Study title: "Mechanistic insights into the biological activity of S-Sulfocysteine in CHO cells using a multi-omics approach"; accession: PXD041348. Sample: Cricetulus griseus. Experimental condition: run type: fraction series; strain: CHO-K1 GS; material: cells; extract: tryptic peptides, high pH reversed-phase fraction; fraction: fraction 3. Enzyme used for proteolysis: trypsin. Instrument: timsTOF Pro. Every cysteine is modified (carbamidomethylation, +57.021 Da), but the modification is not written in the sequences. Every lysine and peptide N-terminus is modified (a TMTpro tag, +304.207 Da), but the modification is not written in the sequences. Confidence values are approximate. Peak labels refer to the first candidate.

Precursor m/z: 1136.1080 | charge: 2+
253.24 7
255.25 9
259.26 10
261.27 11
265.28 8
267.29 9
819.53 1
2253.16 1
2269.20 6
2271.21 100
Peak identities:
y5+	819.53
parent+	2271.21
Hits:
1. SNVMDVQGSTEPSAIK [60%]